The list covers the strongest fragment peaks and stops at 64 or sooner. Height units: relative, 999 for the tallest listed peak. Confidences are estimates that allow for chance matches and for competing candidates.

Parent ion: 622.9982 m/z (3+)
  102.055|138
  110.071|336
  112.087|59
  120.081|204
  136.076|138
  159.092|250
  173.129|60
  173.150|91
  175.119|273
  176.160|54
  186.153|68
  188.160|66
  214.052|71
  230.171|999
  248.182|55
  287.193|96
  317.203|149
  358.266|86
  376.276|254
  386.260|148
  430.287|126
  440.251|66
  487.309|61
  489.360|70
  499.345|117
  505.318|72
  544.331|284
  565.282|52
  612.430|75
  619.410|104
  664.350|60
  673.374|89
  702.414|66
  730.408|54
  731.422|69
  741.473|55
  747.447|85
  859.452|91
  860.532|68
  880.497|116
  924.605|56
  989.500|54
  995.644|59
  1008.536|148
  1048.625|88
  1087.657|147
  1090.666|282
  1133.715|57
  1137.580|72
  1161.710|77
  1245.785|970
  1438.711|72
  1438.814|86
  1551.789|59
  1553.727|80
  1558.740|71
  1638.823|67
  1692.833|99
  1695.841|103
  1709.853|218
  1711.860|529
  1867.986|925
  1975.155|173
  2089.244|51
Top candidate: (tmt)-SLNWEEMEK(tmt)SR
Probability: 99%
Formula: C75[13C]8H133N19[15N]2O25S | Precursor mass error: +0.9 ppm | Protein's organism: Homo sapiens | Neutral mass: 1865.973 Da
Explained peaks: {"y(1)": 175.119, "y(3)": 619.410, "y(5)++": 440.251, "y(6)": 1008.536, "y(7)": 1137.580, "b(1)": 317.203, "b(2)": 430.287, "b(3)": 544.331, "b(4)": 730.408, "b(5)": 859.452, "y(4)-NH3": 731.422, "a(4)": 702.414, "imm. E": 102.055, "imm. R-NH3": 112.087, "imm. W": 159.092, "tag ion": 230.171}

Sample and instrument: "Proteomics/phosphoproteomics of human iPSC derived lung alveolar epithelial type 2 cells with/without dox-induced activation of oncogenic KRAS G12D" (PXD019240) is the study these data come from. Species sampled: Homo sapiens. Sample details: strain: iPSC line with NKX2-1 GFP and SFTPC tdTomato reporters; material: iPSC-derived alveolar epithelial type 2 cells; genotype: doxycycline-inducible KRAS G12D in AAVS1; extract: whole proteome; tmt mix: doxycycline vs vehicle. Proteolysis: trypsin. Instrument used: Q Exactive HF-X. Processing: isotope clusters collapsed and converted to charge 1; other peaks left as measured.